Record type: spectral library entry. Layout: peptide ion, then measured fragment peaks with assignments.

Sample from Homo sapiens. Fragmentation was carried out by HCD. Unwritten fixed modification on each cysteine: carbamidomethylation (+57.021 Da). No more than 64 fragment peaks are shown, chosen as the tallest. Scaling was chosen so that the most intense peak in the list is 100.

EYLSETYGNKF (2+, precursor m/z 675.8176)
120.081 21 = imm(F)
129.103 21
136.076 23 = imm(Y)
166.087 18 = y1
173.128 4 = int LS-CO
199.072 5 = int SE-H2O
201.123 4 = int LS
217.083 5 = int SE
226.118 4
233.114 3
243.145 4 = int NK
244.166 5
247.108 20
249.160 21
265.118 82 = a2
273.028 4
275.103 17 = b2-H2O
277.155 18 = y2-NH3
284.013 3
284.118 3
293.114 71 = b2
294.183 19 = y2
300.121 5 = int SET-H2O
313.025 58
315.043 5
318.131 5 = int SET
330.052 18
349.198 4
360.193 8
388.187 34 = b3-H2O
396.646 6
396.690 6
406.197 14 = b3
408.224 5 = y3
441.874 4
447.222 5
454.648 4
457.209 13
465.248 46 = y4
475.219 17 = b4-H2O
529.761 5 = y9++
530.263 8
564.277 4
575.947 4
586.252 8
594.271 4
604.261 7 = b5-H2O
611.293 4 = y10++
628.310 40 = y5
657.803 6
666.813 5 = precursor-H2O++
687.300 8
712.330 4 = y6-NH3
729.357 41 = y6
774.221 6
781.352 6
797.780 4
850.378 7
858.396 30 = y7
927.413 14 = y8-H2O
945.432 100 = y8
1058.519 51 = y9
1072.380 13
1133.410 5
ID confidence: 99%

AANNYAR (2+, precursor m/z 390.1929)
115.079 2
115.087 44 = a2
129.102 3
136.076 4 = imm(Y)
143.082 30 = b2
149.024 67
156.949 2
158.093 4 = y1-NH3
167.034 12
169.061 4
175.120 22 = y1
186.088 7 = int AN
206.897 8
207.045 7
209.918 3
212.067 3
223.064 4
229.094 7 = int NN
229.130 4 = a3
235.040 2
245.109 4
246.157 21 = y2
246.937 6
249.092 12
253.141 4
254.911 4
256.004 2
259.076 7
261.908 4
272.612 2
272.921 2
276.924 5
277.087 5
284.010 24
294.932 4
299.062 2
300.900 10
301.992 4
302.130 9
303.067 3
305.986 3
313.025 10
317.899 4
318.904 7
334.182 2
336.877 3
336.918 7
337.648 9
344.002 4
354.886 11
372.885 13
392.158 4 = int NNY
409.220 26 = y3
489.209 7
506.240 8 = y4-NH3
523.265 41 = y4
603.255 12
620.280 27 = y5-NH3
637.307 100 = y5
648.279 6
674.291 6
691.317 12 = y6-NH3
708.343 17 = y6
719.312 9
ID confidence: 99%